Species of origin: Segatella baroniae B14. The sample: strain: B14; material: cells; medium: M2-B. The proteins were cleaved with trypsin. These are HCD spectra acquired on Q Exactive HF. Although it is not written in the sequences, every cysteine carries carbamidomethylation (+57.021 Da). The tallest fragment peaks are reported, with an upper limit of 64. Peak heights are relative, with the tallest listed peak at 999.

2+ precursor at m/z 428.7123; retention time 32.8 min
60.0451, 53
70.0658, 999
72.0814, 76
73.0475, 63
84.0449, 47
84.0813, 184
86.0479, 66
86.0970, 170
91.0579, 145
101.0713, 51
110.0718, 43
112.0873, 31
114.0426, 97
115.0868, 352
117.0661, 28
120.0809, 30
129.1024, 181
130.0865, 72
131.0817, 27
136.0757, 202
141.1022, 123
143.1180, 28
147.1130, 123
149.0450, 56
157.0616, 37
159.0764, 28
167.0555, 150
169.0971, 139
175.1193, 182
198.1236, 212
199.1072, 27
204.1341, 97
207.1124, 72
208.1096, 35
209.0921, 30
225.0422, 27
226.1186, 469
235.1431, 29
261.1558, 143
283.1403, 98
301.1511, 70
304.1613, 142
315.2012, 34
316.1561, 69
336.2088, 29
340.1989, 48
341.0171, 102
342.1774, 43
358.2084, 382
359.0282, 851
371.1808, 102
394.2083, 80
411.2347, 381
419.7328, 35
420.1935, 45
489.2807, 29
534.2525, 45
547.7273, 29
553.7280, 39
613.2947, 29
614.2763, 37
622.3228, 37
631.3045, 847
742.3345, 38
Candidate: PQPTEER (fairly confident)
PTMs: none | Formula: C35H57N11O14 | Matched intensity: 39% | Backbone bonds with an ion: 4 of 6 | Taxon: Segatella baroniae | Precursor neutral mass: 855.410 Da | Residues the ladder does not order: P1-Q2, T4-E5
Peak annotations:
60.0451, 53 = unknown
70.0658, 999 = imm(P)
72.0814, 76 = unknown
73.0475, 63 = unknown
84.0449, 47 = imm(E-H2O)
84.0813, 184 = unknown
86.0479, 66 = unknown
86.0970, 170 = unknown
91.0579, 145 = unknown
101.0713, 51 = imm(Q)
110.0718, 43 = unknown
112.0873, 31 = imm(R-NH3)
114.0426, 97 = unknown
115.0868, 352 = unknown
117.0661, 28 = unknown
120.0809, 30 = unknown
129.1024, 181 = unknown
130.0865, 72 = unknown
131.0817, 27 = unknown
136.0757, 202 = unknown
141.1022, 123 = unknown
143.1180, 28 = unknown
147.1130, 123 = unknown
149.0450, 56 = unknown
157.0616, 37 = unknown
159.0764, 28 = unknown
167.0555, 150 = unknown
169.0971, 139 = unknown
175.1193, 182 = y(1)+
198.1236, 212 = a(2)+
199.1072, 27 = unknown
204.1341, 97 = unknown
207.1124, 72 = unknown
208.1096, 35 = b(2)-H2O+
209.0921, 30 = b(2)-NH3+
225.0422, 27 = unknown
226.1186, 469 = b(2)+
235.1431, 29 = unknown
261.1558, 143 = unknown
283.1403, 98 = unknown
301.1511, 70 = unknown
304.1613, 142 = y(2)+
315.2012, 34 = unknown
316.1561, 69 = y(5)++
336.2088, 29 = unknown
340.1989, 48 = unknown
341.0171, 102 = unknown
342.1774, 43 = unknown
358.2084, 382 = unknown
359.0282, 851 = unknown
371.1808, 102 = y(6)-H2O++
394.2083, 80 = unknown
411.2347, 381 = unknown
419.7328, 35 = unknown
420.1935, 45 = unknown
489.2807, 29 = unknown
534.2525, 45 = y(4)+
547.7273, 29 = unknown
553.7280, 39 = unknown
613.2947, 29 = y(5)-H2O+
614.2763, 37 = y(5)-NH3+
622.3228, 37 = unknown
631.3045, 847 = y(5)+
742.3345, 38 = y(6)-NH3+